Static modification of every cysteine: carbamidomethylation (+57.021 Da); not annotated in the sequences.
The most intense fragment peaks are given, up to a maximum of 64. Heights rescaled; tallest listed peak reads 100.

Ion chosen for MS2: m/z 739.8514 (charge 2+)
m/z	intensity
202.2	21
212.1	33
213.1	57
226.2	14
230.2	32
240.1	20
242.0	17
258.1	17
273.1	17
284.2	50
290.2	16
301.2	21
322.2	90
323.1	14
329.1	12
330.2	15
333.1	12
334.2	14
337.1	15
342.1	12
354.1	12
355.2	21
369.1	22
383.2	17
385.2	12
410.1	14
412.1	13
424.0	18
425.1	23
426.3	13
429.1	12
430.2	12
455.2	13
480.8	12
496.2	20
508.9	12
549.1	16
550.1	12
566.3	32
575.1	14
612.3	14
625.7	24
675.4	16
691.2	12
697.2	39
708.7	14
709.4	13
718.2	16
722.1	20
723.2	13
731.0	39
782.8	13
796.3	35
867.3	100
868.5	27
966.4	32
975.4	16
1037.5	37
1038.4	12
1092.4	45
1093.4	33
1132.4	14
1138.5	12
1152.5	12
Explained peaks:
m/z 290.2: y2 +DR
m/z 566.3: y4 +FE
m/z 697.2: y5 +M
m/z 796.3: y6 +V
m/z 867.3: y7 +A
m/z 966.4: y8 +V
m/z 1037.5: y9 +A
m/z 1152.5: y10 +D
m/z 230.2: b2 +QT
m/z 612.3: b6
m/z 273.1: y2-NH3
m/z 212.1: b2-H2O
m/z 213.1: b2-NH3
m/z 425.1: b4-NH3
m/z 496.2: b5-NH3
m/z 731.0: p-H2O^2
m/z 868.5: y7 iso1
m/z 1038.4: y9 iso1
Rank 1: QTPDAVAVMFEDR (very strong)
Explained intensity: 40% | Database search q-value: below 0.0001 | Measured neutral mass: 1477.688 Da | Stretches of unproven order: Q1-T2, F10-E11, D12-R13

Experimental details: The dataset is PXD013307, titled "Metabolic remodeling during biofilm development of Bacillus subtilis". The sample under study is from Bacillus subtilis subsp. subtilis NCIB 3610 = ATCC 6051 = DSM 10. Experimental condition: strain: NCIB 3610; material: pellicle biofilm cells; time: 28 h. Protease: trypsin. Fragmentation by HCD. MS2 resolution: low (0.5 m/z tolerance).